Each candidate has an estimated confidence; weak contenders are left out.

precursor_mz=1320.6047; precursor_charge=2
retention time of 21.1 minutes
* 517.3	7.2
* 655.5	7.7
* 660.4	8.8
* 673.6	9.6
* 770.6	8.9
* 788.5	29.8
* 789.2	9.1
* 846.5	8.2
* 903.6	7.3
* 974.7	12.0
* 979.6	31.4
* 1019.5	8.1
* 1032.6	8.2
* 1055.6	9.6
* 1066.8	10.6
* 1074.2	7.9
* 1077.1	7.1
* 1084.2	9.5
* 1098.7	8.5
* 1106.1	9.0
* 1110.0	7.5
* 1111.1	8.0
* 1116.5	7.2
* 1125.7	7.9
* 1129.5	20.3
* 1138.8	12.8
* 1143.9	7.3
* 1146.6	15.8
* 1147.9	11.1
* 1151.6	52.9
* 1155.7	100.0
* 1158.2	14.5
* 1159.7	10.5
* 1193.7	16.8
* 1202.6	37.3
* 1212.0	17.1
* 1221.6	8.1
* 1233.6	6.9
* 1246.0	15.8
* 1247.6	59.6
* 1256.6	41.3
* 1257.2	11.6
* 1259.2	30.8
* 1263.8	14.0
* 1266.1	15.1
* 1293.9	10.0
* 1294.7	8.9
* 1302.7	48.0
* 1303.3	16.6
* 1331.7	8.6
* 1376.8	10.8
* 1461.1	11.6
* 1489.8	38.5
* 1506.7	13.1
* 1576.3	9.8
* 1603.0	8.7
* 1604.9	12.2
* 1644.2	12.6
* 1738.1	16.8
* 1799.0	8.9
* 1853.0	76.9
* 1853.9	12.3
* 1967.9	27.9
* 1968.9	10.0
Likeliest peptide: VHK[Methyl]E[Methyl]C[Carbamidomethyl]C[Carbamidomethyl]HGDLLEC[Carbamidomethyl]ADDRADLAK
Assignment confidence: likely, 70%
Other possibilities: VHKE[Methyl]C[Carbamidomethyl]C[Carbamidomethyl]HGD[Methyl]LLEC[Carbamidomethyl]ADDRADLAK (long shot, 15%)
Organism: Bos taurus
Precursor neutral mass: 2639.195 Da
Marked peaks (top candidate): 1155.7 b19^2+; 1853.0 b15; 1247.6 b10-NH3 or b21^2+; 1151.6 b9; 1489.8 y13; 1202.6 y20^2+; 979.6 b7; 788.5 y7; 1967.9 b16; 1738.1 b14; 1263.8 y11; 1506.7 b12; 1853.9 b15 iso1; 1604.9 y14; 974.7 y9; 1376.8 y12; 1968.9 b16 iso1; 673.6 y6; 770.6 y7-H2O; 1799.0 y16; 1019.5 b8-NH3; 655.5 y6-H2O; 903.6 y8; 1116.5 y10-H2O; 517.3 y5

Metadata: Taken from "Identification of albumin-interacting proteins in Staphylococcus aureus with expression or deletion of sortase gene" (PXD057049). The biological source of the sample is Staphylococcus aureus. Sample conditions: genotype: srtA deletion; treatment: albumin bait; extract: albumin pull-down. Protease for the digest: trypsin. Fragment spectra were generated by CID and measured on LTQ Orbitrap Elite. The fragment scans are low resolution (about ±0.5 m/z).